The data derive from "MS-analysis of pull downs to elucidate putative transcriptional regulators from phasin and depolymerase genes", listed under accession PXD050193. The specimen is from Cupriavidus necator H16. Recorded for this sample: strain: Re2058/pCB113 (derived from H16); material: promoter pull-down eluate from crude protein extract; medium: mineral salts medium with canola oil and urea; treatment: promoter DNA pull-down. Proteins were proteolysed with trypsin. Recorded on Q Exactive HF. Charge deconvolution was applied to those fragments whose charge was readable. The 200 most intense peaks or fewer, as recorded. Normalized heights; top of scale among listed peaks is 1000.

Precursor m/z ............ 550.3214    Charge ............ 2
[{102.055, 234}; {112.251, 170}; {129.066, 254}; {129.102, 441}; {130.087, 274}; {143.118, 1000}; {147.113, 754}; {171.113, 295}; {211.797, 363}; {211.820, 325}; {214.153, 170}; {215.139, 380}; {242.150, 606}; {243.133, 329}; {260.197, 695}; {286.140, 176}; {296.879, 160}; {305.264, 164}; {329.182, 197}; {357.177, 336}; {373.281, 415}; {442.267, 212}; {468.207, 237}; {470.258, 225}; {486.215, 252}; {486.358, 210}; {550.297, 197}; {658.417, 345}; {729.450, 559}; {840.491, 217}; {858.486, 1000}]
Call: AGIEAGDIILK
Est. probability: 99%
Mods: none
Mass error: -0.2 ppm
Share of listed intensity explained: 74%
Bonds covered: 7 of 10
Source protein: Probable periplasmic serine endoprotease DegP-like (H16_A2560, Q0K8M8)
Measured neutral mass: 1098.628 Da
Fragment assignments: {"102.06": "imm. E", "129.07": "b2", "129.10": "y1-H2O", "130.09": "y1-NH3", "143.12": "internal GI-CO", "147.11": "y1", "171.11": "internal GI", "214.15": "a3", "215.14": "internal IE-CO", "242.15": "b3", "243.13": "internal IE", "260.20": "y2", "286.14": "internal GDI", "357.18": "internal AGDI", "373.28": "y3", "658.42": "y6", "729.45": "y7", "858.49": "y8"}